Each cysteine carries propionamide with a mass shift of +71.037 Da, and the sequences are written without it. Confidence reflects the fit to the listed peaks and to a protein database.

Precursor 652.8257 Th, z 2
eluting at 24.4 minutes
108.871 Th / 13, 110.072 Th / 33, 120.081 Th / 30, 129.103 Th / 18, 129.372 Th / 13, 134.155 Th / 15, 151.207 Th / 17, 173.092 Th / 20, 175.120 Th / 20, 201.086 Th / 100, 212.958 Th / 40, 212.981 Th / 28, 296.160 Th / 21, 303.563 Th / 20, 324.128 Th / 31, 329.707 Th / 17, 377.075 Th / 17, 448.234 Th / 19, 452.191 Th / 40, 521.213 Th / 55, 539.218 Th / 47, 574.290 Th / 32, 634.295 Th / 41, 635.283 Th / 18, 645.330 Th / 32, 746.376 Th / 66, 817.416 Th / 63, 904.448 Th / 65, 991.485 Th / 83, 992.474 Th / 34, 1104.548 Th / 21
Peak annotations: 175.120 -> y1 +R, 574.290 -> y5, 645.330 -> y6 +A, 746.376 -> y7 +T, 817.416 -> y8 +A, 904.448 -> y9 +S, 991.485 -> y10 +S, 1104.548 -> y11 +L, 201.086 -> b2 +EA, 296.160 -> b3-H2O, 173.092 -> a2
Putative peptide: EALSSATAQAAER, 0.99
Mods: none
Calculated monoisotopic mass: 1303.6368 Da
Cleavages seen: 8 of 12
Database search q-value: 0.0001
From protein: Vacuolar protein sorting 13 homolog C (VPS13C, E1BPX1)
Precursor neutral mass: 1303.637 Da
Stretches of unproven order: E1-A2, Q9-E12

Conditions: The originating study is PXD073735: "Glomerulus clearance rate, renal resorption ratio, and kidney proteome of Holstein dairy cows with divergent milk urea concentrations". Sample origin: Bos taurus. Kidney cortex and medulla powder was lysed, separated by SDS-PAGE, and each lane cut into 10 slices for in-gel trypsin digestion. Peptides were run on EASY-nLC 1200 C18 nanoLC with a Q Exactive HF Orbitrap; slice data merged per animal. Conditions of this sample: strain: German Holstein; material: kidney cortex and medulla; medium: total mixed ration, 15% crude protein. For digestion, trypsin was used. The instrument was Q Exactive HF.